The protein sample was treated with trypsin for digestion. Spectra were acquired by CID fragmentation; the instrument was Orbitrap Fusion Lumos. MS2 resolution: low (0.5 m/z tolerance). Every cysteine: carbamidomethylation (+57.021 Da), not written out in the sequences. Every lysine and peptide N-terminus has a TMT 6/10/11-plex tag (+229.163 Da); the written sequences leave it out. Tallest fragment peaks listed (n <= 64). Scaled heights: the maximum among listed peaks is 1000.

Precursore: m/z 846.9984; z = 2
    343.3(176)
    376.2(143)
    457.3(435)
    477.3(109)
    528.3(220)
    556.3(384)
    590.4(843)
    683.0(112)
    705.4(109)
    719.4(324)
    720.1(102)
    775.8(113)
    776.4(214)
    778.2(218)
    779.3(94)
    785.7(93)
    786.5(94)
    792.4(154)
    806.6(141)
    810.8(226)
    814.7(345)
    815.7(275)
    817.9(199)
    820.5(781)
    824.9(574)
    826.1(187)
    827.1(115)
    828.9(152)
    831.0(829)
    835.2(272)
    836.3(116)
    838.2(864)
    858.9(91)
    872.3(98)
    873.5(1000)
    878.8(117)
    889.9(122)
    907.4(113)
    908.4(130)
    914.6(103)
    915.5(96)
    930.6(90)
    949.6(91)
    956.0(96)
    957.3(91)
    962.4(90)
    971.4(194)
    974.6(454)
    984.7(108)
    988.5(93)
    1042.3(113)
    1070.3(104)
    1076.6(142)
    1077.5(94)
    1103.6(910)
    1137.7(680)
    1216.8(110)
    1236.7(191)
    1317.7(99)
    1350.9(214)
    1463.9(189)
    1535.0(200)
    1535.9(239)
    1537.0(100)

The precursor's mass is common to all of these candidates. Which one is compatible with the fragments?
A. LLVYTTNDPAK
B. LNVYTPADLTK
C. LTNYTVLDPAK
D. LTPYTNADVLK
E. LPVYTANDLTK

Option: B; peptide: LNVYTPADLTK. How many b and y ions match? 4 for A, 19 for B, 4 for C, 4 for D and 10 for E.

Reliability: confident, 99%
Annotation:
m/z 343.3: b1
m/z 376.2: y1
m/z 457.3: b2
m/z 477.3: y2
m/z 528.3: a3
m/z 556.3: b3
m/z 590.4: y3
m/z 705.4: y4
m/z 719.4: b4
m/z 776.4: y5
m/z 820.5: b5
m/z 838.2: prec-H2O++
m/z 873.5: y6
m/z 974.6: y7
m/z 988.5: b7
m/z 1103.6: b8
m/z 1137.7: y8
m/z 1216.8: b9
m/z 1236.7: y9
m/z 1317.7: b10
m/z 1350.9: y10